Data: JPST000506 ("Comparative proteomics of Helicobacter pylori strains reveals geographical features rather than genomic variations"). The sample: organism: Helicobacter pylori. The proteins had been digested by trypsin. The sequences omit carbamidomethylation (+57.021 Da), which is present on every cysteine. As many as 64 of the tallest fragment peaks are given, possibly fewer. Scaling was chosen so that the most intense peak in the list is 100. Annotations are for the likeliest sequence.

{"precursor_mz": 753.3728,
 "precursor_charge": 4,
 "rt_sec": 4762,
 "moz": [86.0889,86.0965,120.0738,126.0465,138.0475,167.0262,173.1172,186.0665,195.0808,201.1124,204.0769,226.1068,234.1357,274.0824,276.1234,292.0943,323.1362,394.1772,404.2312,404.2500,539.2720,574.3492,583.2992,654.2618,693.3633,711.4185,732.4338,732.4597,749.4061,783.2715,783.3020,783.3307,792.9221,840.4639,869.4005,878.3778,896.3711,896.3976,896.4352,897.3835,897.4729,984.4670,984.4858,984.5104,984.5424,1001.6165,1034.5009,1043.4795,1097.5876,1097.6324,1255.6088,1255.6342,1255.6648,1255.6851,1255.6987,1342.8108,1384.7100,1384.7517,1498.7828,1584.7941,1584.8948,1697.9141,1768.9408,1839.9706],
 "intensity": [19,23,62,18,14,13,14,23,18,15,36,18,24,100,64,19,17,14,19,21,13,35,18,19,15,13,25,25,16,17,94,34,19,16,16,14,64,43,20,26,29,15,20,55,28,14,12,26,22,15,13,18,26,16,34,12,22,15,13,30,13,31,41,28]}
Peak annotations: immonium L/I at 86.10, b(4) at 394.18, y(4) at 404.25, y(6) at 574.35, b(6) at 654.26, y(7) at 711.42, y(15)^2 at 749.41, b(7) at 783.30, y(16)^2 at 792.92, y(8) at 840.46, b(16)-H2O^2 at 869.40, b(8)-H2O at 878.38, b(8) at 896.40, y(9) at 897.47, y(10) at 984.51, b(9) at 1043.48, y(11) at 1097.59, y(13) at 1255.66, y(14) at 1384.71, y(16) at 1584.79, y(17) at 1697.91, y(18) at 1768.94, y(19) at 1839.97
ID: GHQAMEEIFQAAISLEGTLSGEHGIGLSK [0.99]
Intensity explained: 40%
Measured neutral mass: 3009.462 Da
Order taken from the database: G1-A4, M5-E6, G17-T18, G24-I25, G26-K29